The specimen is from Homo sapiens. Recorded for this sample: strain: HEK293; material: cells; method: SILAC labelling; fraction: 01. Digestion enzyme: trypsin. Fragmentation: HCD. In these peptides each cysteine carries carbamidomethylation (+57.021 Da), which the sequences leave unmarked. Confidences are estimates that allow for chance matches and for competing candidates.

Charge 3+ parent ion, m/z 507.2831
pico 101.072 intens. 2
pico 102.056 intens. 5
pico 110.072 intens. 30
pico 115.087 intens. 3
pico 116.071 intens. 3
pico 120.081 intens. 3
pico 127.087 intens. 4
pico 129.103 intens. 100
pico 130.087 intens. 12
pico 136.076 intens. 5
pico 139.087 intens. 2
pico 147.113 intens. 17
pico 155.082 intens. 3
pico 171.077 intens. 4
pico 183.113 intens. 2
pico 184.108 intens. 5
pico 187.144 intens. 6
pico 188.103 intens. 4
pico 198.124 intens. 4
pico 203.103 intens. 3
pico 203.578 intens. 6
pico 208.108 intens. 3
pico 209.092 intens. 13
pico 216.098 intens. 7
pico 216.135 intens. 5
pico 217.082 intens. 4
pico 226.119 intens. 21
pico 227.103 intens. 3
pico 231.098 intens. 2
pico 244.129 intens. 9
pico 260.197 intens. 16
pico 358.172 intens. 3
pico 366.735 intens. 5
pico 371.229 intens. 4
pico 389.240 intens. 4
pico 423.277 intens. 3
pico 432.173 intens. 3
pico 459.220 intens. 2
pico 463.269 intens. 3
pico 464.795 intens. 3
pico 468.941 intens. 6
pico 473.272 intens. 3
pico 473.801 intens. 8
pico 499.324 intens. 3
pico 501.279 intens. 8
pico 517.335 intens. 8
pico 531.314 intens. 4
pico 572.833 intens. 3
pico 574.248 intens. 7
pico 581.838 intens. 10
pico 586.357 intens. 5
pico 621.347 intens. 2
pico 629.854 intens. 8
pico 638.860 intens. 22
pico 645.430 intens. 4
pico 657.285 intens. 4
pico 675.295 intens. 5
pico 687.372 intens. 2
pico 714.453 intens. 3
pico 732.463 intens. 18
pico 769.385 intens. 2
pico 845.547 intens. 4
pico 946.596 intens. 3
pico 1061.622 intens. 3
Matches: {"DKNTDTLSKKELK": "secure"}
Chemical formula: C64H114N18O24 | Precursor error: +1.4 ppm | Explained intensity: 77% | Cleavages seen: 12 of 12 | Organism: Homo sapiens | Order taken from the database: none
Marked peaks:
147.113 → y1
260.197 → y2
389.240 → y3
517.335 → y4
645.430 → y5
732.463 → y6
366.735 → y6²⁺
845.547 → y7
423.277 → y7²⁺
946.596 → y8
473.801 → y8²⁺
1061.622 → y9
531.314 → y9²⁺
581.838 → y10²⁺
638.860 → y11²⁺
468.941 → y12³⁺
244.129 → b2
358.172 → b3
459.220 → b4
574.248 → b5
675.295 → b6
687.372 → b12²⁺
129.103 → y1-H2O
130.087 → y1-NH3
371.229 → y3-H2O
499.324 → y4-H2O
714.453 → y6-H2O
464.795 → y8-H2O²⁺
572.833 → y10-H2O²⁺
629.854 → y11-H2O²⁺
226.119 → b2-H2O
227.103 → b2-NH3
171.077 → b3-NH3²⁺
657.285 → b6-H2O
216.135 → a2
501.279 → p-H2O³⁺
188.103 → internal-NT-CO
216.098 → internal-NT
217.082 → internal-TD
432.173 → internal-NTDT
473.272 → internal-SKKE
102.056 → imm. E